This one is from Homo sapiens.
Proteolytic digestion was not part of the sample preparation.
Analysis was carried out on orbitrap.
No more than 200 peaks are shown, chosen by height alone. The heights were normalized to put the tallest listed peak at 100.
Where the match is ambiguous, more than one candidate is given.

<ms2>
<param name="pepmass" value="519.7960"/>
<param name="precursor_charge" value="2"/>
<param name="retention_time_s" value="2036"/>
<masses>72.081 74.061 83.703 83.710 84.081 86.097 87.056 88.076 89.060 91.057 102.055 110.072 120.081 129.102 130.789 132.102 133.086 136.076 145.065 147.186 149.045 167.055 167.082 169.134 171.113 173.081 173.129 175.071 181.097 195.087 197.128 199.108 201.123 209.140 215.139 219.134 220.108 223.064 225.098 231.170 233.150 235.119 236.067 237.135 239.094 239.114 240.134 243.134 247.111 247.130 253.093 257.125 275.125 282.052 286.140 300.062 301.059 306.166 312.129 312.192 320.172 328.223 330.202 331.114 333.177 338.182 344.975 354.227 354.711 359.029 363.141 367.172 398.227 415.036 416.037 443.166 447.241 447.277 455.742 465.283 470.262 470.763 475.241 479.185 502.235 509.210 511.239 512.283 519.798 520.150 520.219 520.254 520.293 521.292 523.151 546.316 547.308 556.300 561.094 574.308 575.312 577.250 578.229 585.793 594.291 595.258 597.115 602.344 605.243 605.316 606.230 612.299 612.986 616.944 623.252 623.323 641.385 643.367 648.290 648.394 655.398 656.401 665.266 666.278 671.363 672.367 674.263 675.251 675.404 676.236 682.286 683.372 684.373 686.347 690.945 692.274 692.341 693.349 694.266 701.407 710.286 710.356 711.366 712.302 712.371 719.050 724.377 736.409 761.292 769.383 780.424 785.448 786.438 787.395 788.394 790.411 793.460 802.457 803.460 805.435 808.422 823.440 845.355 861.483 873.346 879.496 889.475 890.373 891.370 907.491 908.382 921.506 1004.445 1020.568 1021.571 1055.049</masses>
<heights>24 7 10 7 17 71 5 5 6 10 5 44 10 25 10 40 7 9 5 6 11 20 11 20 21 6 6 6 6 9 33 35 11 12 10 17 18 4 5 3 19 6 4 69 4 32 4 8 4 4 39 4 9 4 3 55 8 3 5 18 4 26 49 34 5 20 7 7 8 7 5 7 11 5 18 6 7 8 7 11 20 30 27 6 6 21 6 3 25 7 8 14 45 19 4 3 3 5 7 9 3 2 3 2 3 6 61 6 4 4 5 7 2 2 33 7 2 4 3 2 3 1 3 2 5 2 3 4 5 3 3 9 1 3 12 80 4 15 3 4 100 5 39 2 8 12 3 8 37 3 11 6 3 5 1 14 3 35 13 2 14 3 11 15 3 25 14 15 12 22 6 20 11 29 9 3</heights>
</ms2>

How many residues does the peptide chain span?
9 residues long.

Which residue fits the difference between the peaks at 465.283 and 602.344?
The spacing of 137.061 matches histidine (H), whose residue mass is 137.059.

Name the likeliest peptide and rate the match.
1) VHTVHHPVL	99%

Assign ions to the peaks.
[(72.08, "imm V"), (74.06, "imm T"), (86.10, "imm L/I"), (110.07, "imm H"), (132.10, "y1"), (209.14, "a2"), (231.17, "y2"), (237.14, "b2"), (320.17, "b3-H2O"), (328.22, "y3"), (338.18, "b3"), (465.28, "y4"), (470.26, "y8 2+"), (475.24, "int HTVH"), (519.80, "precursor 2+"), (546.32, "a5"), (556.30, "b5-H2O"), (574.31, "b5"), (575.31, "b5 iso1"), (602.34, "y5"), (683.37, "a6"), (684.37, "a6 iso1"), (701.41, "y6"), (711.37, "b6"), (712.37, "b6 iso1"), (780.42, "a7"), (790.41, "b7-H2O"), (802.46, "y7"), (803.46, "y7 iso1"), (808.42, "b7"), (879.50, "a8"), (889.48, "b8-H2O"), (907.49, "b8"), (921.51, "y8-H2O")]
Likely co-fragmented peptide: DHQQNSPTL (2+, m/z 520.24): y2 233.15, b2 253.09, y3 330.20, b4 509.21, b5 623.25, b6 710.29, y7 787.40, b8 908.38